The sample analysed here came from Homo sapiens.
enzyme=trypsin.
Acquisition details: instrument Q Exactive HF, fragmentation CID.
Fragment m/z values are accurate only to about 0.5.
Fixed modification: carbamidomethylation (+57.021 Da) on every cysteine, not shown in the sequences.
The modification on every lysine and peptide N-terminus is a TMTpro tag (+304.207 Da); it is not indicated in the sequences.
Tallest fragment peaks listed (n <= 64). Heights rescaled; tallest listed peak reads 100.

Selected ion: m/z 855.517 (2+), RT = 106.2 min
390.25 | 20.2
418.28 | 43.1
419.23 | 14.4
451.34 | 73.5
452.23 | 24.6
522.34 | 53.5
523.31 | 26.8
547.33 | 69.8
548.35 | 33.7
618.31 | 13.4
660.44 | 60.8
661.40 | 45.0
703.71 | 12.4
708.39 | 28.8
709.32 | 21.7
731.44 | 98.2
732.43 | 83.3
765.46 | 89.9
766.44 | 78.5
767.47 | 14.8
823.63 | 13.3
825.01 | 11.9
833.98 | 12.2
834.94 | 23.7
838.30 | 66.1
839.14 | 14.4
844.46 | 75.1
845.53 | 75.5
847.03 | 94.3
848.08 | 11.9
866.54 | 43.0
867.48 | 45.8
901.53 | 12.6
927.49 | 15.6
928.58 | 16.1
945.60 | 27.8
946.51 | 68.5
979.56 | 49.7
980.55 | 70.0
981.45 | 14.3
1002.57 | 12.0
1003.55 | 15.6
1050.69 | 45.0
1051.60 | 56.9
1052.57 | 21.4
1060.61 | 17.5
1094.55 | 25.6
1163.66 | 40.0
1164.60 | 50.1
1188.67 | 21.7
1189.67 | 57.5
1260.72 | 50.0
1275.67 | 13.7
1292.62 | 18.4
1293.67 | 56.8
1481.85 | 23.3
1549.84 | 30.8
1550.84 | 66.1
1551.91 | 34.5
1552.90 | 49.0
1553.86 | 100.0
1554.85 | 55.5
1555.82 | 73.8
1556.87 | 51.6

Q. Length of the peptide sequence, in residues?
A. 11 amino acid residues.

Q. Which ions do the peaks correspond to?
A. y1 +K 451.34, y2 +A 522.34, y4 +GE 708.39, y5 +G 765.46, y6 +T 866.54, y7 +L 979.56, y8 +A 1050.69, y9 +L 1163.66, y10 +E 1292.62, b1 +L 418.28, b2 +E 547.33, b3 +L 660.44, b4 +A 731.44, b5 +L 844.46, b6 +T 945.60, b7 +G 1002.57, b9 +GE 1188.67, y10-NH3 1275.67, b6-H2O 927.49, a1 390.25, b1 iso1 419.23, y1 iso1 452.23, b2 iso1 548.35

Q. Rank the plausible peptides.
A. LELALTGGEAK, 0.99

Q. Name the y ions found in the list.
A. y1, y2, y4, y5, y6, y7, y8, y9 and y10.

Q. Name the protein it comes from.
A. A-kinase anchor protein 1, mitochondrial (AKAP1, Q92667), residues 131 to 141.

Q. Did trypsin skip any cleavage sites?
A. It has none.